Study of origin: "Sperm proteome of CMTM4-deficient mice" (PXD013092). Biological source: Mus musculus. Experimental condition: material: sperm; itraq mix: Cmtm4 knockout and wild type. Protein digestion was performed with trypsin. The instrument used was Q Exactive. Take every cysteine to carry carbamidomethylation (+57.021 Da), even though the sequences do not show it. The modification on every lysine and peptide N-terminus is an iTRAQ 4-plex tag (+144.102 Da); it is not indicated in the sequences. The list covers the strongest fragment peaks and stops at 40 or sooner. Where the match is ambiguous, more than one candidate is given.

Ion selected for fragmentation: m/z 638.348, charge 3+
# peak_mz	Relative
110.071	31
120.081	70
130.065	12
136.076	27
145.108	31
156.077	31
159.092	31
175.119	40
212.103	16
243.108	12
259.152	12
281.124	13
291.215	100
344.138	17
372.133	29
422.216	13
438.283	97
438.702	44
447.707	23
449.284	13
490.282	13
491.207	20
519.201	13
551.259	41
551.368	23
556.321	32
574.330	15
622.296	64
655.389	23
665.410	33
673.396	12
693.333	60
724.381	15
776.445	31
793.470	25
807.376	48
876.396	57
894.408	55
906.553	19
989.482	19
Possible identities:
1. NYEAANSLIQNLFK	99%
Modified residues: only the fixed ones
Calculated mass: 1912.0298 Da
Backbone bonds with an ion: 13 of 13
Protein's organism: Mus musculus
Stretches of unproven order: none
Identified fragments: y1 291.215 | y2 438.283 | y3 551.368 | y4 665.410 | y5 793.470 | y6 906.553 | b1 259.152 | b2 422.216 | b3 551.259 | b4 622.296 | b5 693.333 | b6 807.376 | b7 894.408 | y5-NH3 776.445 | b7-H2O 876.396 | b8-H2O 989.482 | internal-QN 243.108 | imm(F) 120.081 | imm(Y) 136.076 | whole tag 145.108